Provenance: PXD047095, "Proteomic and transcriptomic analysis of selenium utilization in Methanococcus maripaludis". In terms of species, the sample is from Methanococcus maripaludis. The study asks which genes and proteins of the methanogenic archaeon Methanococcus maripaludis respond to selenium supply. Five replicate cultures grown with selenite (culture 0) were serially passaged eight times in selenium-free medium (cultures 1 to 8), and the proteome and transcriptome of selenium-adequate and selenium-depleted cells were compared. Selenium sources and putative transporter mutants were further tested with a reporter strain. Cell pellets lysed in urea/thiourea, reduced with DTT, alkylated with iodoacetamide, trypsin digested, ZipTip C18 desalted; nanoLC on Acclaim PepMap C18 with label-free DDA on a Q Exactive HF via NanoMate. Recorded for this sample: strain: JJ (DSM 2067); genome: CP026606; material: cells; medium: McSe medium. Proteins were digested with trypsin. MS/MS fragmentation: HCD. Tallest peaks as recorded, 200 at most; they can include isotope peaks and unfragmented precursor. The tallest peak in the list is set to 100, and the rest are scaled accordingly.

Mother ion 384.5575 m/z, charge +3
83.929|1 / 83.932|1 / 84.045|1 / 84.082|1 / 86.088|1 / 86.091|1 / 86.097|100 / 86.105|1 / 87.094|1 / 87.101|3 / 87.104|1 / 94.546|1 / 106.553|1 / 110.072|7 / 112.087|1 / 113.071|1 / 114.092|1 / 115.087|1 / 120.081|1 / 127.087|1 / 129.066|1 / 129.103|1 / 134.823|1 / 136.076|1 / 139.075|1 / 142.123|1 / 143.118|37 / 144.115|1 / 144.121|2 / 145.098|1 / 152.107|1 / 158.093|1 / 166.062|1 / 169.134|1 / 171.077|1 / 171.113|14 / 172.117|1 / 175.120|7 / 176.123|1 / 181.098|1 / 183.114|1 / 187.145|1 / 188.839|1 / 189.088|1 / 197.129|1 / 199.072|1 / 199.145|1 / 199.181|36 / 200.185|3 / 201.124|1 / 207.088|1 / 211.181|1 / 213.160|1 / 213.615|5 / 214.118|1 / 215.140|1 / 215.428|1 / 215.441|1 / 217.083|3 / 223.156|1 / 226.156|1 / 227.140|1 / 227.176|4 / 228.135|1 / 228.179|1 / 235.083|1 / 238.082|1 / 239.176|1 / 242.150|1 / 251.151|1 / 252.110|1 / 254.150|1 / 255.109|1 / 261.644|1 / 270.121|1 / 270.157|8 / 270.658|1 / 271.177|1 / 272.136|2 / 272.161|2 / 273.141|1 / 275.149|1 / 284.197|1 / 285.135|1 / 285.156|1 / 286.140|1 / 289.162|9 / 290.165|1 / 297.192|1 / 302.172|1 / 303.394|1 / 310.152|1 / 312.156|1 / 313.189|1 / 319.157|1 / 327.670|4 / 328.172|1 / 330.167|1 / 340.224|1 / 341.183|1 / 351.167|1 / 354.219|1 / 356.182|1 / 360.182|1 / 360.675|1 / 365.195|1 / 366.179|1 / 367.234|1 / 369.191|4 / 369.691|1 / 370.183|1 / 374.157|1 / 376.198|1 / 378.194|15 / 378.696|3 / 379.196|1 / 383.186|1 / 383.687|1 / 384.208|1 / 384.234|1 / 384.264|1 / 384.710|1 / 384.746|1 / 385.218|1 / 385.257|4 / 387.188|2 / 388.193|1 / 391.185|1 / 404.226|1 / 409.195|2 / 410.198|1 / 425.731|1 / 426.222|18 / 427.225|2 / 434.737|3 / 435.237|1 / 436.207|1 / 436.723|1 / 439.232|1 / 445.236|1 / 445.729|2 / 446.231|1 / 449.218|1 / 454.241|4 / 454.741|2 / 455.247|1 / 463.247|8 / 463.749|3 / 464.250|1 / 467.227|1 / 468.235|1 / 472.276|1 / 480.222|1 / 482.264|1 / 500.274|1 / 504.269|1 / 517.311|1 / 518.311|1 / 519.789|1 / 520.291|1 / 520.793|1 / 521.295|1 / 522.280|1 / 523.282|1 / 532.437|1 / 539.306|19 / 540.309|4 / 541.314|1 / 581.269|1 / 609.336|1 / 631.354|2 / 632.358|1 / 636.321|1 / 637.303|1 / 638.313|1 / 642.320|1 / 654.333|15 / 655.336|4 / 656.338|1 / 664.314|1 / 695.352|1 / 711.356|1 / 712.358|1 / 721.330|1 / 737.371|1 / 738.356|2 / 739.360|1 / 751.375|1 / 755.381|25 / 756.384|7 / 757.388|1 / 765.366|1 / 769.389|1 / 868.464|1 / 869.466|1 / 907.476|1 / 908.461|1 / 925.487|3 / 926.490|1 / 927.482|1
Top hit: LIGLTDLHNR
Match confidence: 0.35
Alternative assignments: IIGLTDIHNR - 0.30; IIGLTDLHNR - 0.30
Leucine and isoleucine cannot be told apart here.
What each peak is, taking the likeliest candidate: y1 (175.12), y2 (289.16), y3 (426.22), y3++ (213.62), y4 (539.31), y4++ (270.16), y5 (654.33), y5++ (327.67), y6 (755.38), y6++ (378.19), y7 (868.46), y7++ (434.74), y8 (925.49), y8++ (463.25), y9++ (519.79), b2 (227.18), b3 (284.20), y1-NH3 (158.09), y2-NH3 (272.14), y3-NH3 (409.20), y4-H2O (521.30), y4-NH3 (522.28), y4-NH3++ (261.64), y5-H2O (636.32), y5-NH3 (637.30), y5-NH3++ (319.16), y6-H2O (737.37), y6-NH3 (738.36), y6-H2O++ (369.19), y7-H2O++ (425.73), y8-H2O (907.48), y8-NH3 (908.46), y8-H2O++ (454.24), a2 (199.18), int(IG-CO) (143.12), int(IG) (171.11), int(LT-CO) (187.15), int(TD-CO) (189.09), int(LT-H2O) (197.13), int(TD-H2O) (199.07), int(LT) (215.14), int(TD) (217.08), int(LH-CO) (223.16), int(LH) (251.15), int(HN) (252.11), int(GLT-H2O) (254.15), int(GLT) (272.16), int(LTD-H2O) (312.16), int(LTD) (330.17), int(LHN) (365.20), int(DLH) (366.18), int(GLTD) (387.19), int(TDLH) (467.23), int(DLHN) (480.22), immonium L/I (86.10), immonium H (110.07), immonium R-NH3 (112.09), immonium L/I isotope (87.10), int(IG-CO) isotope (144.12), int(IG) isotope (172.12), y1 isotope (176.12), a2 isotope (200.19), y3++ isotope (214.12), b2 isotope (228.18), y4++ isotope (270.66), y2-NH3 isotope (273.14), y2 isotope (290.17), y5++ isotope (328.17), y6-H2O++ isotope (369.69), y6++ isotope (378.70), y6++ 2nd isotope (379.20), int(GLTD) isotope (388.19), y3-NH3 isotope (410.20), y3 isotope (427.23), y7++ isotope (435.24), y8-H2O++ isotope (454.74), y8-H2O++ 2nd isotope (455.25), y8++ isotope (463.75), y8++ 2nd isotope (464.25), y9++ isotope (520.29), y9++ 2nd isotope (520.79), y4-NH3 isotope (523.28), y4 isotope (540.31), y4 2nd isotope (541.31), y5 isotope (655.34), y5 2nd isotope (656.34), y6-NH3 isotope (739.36), y6 isotope (756.38), y6 2nd isotope (757.39), y7 isotope (869.47), y8 isotope (926.49)